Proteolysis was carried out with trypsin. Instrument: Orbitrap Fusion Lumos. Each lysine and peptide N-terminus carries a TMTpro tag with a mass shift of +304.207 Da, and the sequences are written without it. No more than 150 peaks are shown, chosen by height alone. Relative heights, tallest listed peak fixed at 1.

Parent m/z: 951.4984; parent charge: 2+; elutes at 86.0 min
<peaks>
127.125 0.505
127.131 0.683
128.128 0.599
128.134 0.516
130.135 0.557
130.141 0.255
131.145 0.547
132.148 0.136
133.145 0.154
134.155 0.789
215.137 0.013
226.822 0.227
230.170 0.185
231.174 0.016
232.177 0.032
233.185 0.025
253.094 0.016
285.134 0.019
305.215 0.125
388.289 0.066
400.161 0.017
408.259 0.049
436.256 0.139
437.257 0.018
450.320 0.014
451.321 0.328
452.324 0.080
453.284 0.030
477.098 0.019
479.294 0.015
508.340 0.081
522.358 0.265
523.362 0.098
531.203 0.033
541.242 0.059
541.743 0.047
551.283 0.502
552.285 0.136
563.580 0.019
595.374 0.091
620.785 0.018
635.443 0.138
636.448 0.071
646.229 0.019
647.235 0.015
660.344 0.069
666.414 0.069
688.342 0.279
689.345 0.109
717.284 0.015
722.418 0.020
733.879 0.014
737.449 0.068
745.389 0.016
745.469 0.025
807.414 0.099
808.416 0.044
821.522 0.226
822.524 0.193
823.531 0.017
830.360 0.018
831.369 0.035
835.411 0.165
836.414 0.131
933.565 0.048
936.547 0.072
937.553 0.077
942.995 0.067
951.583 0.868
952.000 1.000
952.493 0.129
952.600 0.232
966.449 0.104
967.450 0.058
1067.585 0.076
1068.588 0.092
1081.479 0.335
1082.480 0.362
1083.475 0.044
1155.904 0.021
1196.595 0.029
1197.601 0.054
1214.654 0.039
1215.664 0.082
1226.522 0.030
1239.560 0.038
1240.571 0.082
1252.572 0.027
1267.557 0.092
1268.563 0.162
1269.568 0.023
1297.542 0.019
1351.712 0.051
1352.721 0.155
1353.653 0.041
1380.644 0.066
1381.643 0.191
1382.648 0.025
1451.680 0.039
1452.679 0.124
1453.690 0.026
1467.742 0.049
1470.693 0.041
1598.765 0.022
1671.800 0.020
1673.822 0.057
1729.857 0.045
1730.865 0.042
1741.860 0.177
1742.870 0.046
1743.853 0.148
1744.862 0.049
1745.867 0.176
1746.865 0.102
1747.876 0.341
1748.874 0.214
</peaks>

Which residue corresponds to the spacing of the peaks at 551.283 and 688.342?
A residue mass of 137.059, that of histidine (H), matches the observed gap of 137.059.

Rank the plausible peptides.
MDHFMDWLAK
Match confidence: 0.99
Alternatives: none close

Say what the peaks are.
tag reporter at 127.125, tag reporter at 127.131, tag reporter at 128.128, tag reporter at 128.134, tag reporter at 130.135, tag reporter at 130.141, tag reporter at 131.145, tag reporter at 132.148, tag reporter at 133.145, tag reporter at 134.155, int. DH at 253.094, int. HF at 285.134, whole tag at 305.215, int. DHF at 400.161, a1 at 408.259, b1 at 436.256, b1 isotope at 437.257, y1 at 451.321, y1 isotope at 452.324, y2 at 522.358, y2 isotope at 523.362, int. DHFM at 531.203, b6++ at 541.242, b6++ isotope at 541.743, b2 at 551.283, b2 isotope at 552.285, y3 at 635.443, y3 isotope at 636.448, a3 at 660.344, b3 at 688.342, b3 isotope at 689.345, y9++ at 733.879, a4 at 807.414, a4 isotope at 808.416, y4 at 821.522, y4 isotope at 822.524, y4 2nd isotope at 823.531, b4 at 835.411, b4 isotope at 836.414, y5 at 936.547, y5 isotope at 937.553, precursor-NH3++ at 942.995, b5 at 966.449, b5 isotope at 967.450, y6 at 1067.585, y6 isotope at 1068.588, b6 at 1081.479, b6 isotope at 1082.480, b6 2nd isotope at 1083.475, y7 at 1214.654, a7 at 1239.560, b7 at 1267.557, y8 at 1351.712, b8 at 1380.644, b9 at 1451.680

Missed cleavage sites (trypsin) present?
None.

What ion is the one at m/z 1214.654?
At m/z 1214.654: y7, corresponding to the last 7 residues (FMDWLAK), charge 1+.

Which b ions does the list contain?
b1, b2, b3, b4, b5, b6, b7, b8 and b9.

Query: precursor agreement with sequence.
The calculated m/z comes out at 951.4985, for an error of -0.1 ppm.